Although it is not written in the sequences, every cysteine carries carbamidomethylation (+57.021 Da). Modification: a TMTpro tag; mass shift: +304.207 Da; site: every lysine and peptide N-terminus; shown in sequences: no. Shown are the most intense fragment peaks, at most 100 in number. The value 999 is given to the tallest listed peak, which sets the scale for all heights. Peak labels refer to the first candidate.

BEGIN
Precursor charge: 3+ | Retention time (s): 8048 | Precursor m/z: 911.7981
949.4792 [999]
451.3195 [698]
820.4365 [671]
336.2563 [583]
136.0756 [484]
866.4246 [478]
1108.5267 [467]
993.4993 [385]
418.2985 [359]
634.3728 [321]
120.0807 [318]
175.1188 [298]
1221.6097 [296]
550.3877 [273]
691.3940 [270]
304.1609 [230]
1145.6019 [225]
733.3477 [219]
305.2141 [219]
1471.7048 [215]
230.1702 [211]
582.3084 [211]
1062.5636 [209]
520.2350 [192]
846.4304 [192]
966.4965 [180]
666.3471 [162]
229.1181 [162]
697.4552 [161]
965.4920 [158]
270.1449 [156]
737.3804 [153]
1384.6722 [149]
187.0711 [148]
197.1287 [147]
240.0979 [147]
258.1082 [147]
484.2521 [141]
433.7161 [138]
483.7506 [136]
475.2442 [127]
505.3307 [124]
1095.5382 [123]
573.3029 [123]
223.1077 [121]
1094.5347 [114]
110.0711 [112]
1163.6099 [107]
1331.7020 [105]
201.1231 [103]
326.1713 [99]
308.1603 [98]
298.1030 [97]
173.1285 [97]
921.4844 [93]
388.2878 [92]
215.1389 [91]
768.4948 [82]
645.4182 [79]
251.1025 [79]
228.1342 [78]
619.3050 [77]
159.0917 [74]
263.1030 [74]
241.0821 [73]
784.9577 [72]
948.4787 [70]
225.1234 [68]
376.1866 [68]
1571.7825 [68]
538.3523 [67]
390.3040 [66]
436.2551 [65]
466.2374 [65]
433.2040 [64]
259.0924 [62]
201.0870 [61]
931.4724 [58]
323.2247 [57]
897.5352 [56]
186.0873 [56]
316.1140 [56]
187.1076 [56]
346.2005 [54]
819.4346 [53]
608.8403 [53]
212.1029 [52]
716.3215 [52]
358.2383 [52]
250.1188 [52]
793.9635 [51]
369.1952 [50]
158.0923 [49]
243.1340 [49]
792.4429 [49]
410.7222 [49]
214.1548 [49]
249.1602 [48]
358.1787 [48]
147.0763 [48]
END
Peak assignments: 175.1188 y1 | 304.1609 y2 | 433.2040 y3 | 520.2350 y4 | 619.3050 y5 | 733.3477 y6 | 846.4304 y7 | 993.4993 y8 | 1108.5267 y9 | 1221.6097 y10 | 1384.6722 y11 | 1471.7048 y12 | 418.2985 b1 | 505.3307 b2 | 634.3728 b3 | 691.3940 b4 | 820.4365 b5 | 949.4792 b6 | 1062.5636 b7 | 1163.6099 b8 | 158.0923 y1-NH3 | 716.3215 y6-NH3 | 948.4787 y16-H2O 2+ | 931.4724 b6-H2O | 1145.6019 b8-H2O | 1331.7020 b10-H2O | 390.3040 a1 | 792.4429 a5 | 921.4844 a6 | 173.1285 int(TV-CO) | 187.0711 int(EG) | 187.1076 int(VS) | 197.1287 int(LT-H2O) | 201.1231 int(TV) | 215.1389 int(LT) | 223.1077 int(SY-CO) | 225.1234 int(EL-H2O) | 228.1342 int(LN) | 229.1181 int(ID) | 241.0821 int(EE-H2O) | 243.1340 int(EL) | 251.1025 int(SY) | 259.0924 int(EE) | 263.1030 int(DF) | 298.1030 int(EGE-H2O) | 316.1140 int(EGE) | 376.1866 int(IDF) | 120.0807 imm F | 136.0756 imm Y | 305.2141 tag ion
Match: ISEGEELTVSYIDFLNVSEER
Confidence in the match: 0.99
Other contenders: none in contention
Formula: C114[13C]7H190N26[15N]2O43; Calculated monoisotopic mass: 2732.3717 Da; Bonds covered: 20 of 20; Protein: Histone-lysine N-methyltransferase SMYD1 (SMYD1, Q8NB12); Protein positions: 242-262; Precursor neutral mass: 2732.372 Da; Residues whose order the peaks leave open: none
Probable second peptide in the scan: MTEAEVEQLLAGQEDANGCINYEAFVK [z=4] - 451.3195 y1 | 550.3877 y2 | 666.3471 b3 | 697.4552 y3 | 737.3804 b4 | 768.4948 y4 | 866.4246 b5 | 897.5352 y5 | 965.4920 b6 | 1094.5347 b7

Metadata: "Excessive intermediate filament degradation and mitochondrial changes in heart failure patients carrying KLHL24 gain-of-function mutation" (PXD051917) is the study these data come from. organism=Homo sapiens. enzyme=trypsin. The mass spectrometer used was Orbitrap Exploris 480, with HCD as the fragmentation method.